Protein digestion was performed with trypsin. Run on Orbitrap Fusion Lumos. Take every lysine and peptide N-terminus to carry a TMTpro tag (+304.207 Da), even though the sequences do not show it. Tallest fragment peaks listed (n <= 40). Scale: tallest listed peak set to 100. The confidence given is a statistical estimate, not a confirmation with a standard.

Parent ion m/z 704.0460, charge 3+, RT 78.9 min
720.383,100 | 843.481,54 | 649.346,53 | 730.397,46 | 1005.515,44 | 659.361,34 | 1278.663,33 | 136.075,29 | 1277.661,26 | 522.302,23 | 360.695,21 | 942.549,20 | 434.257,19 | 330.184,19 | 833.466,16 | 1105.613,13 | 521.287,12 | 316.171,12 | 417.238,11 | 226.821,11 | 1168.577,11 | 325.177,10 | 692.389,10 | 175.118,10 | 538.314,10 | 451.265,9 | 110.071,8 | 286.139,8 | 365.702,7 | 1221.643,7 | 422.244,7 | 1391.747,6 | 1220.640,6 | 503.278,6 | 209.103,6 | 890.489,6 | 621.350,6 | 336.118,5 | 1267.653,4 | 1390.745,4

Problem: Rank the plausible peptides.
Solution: ESQAIGDYVLAHAYLR
ID confidence: 99%
Other contenders: none close

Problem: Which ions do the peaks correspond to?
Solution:
imm(H)	110.071
imm(Y)	136.075
y1	175.118
internal AH	209.103
internal IGD	286.139
y5++	330.184
internal GDY	336.118
y6++	365.702
y7++	422.244
b1	434.257
y3	451.265
b2-H2O	503.278
b2	521.287
y4	522.302
a3	621.350
b3	649.346
y5	659.361
a4	692.389
b4	720.383
y6	730.397
b5	833.466
y7	843.481
b6	890.489
y8	942.549
b7	1005.515
y9	1105.613
b8	1168.577
y10	1220.640
y10 isotope	1221.643
b9	1267.653
y11	1277.661
y11 isotope	1278.663
y12	1390.745
y12 isotope	1391.747

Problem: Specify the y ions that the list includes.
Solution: y1, y3, y4, y5, y6, y7, y8, y9, y10, y11 and y12.

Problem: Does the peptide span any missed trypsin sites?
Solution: None.

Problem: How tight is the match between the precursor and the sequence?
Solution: theoretical_mz=704.0466; error=-0.8 ppm.

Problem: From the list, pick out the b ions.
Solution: b1, b2, b3, b4, b5, b6, b7, b8 and b9.